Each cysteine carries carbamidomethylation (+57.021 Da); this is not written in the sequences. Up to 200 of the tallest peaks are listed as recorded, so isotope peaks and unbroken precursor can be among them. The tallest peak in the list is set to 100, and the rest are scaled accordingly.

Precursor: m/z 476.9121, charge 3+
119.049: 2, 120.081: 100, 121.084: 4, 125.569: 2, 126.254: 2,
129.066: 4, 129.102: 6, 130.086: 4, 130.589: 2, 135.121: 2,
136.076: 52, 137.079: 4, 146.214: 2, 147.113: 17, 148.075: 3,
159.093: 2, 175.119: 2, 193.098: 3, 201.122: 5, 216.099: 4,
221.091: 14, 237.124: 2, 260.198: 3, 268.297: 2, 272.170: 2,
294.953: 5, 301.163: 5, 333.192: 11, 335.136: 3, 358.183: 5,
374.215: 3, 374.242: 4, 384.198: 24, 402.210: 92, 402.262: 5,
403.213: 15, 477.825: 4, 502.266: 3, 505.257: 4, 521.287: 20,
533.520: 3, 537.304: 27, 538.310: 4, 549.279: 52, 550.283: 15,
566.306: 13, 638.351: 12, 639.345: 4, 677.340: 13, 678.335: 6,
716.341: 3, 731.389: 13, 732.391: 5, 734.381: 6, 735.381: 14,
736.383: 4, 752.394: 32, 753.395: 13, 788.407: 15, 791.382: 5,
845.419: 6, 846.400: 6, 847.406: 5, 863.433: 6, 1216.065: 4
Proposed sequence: RGSTFQNTYNLK (0.99)
Mass error: -0.9 ppm
Cleavages seen: 9 of 11
Protein match: Serine/threonine-protein phosphatase 2A regulatory subunit B'' subunit alpha (PPP2R3A, Q06190)
Residues: 99-110
Species: Homo sapiens
Neutral mass: 1427.714 Da
Order taken from the database: R1-S3
Fragment assignments: 120.08: F immonium | 402.21: b4 | 136.08: Y immonium | 549.28: b5 | 752.39: y6 | 537.30: y4 | 384.20: b4-H2O | 521.29: a5 | 147.11: y1 | 550.28: b5 13C | 403.21: b4 13C | 677.34: b6 | 753.40: y6 13C | 638.35: y5 | 734.38: y6-H2O | 129.10: y1-H2O | 863.43: y7-NH3 | 791.38: b7 | 301.16: b3 | 130.09: y1-NH3 | 538.31: y4 13C | 137.08: Y immonium 13C | 374.24: y3 | 505.26: y8-H2O²⁺ | 121.08: F immonium 13C | 216.10: int. NT | 193.10: b4-NH3²⁺ | 260.20: y2 | 374.22: a4

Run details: The material is from Homo sapiens. Proteins were cut into peptides with trypsin. Spectra were acquired by HCD fragmentation.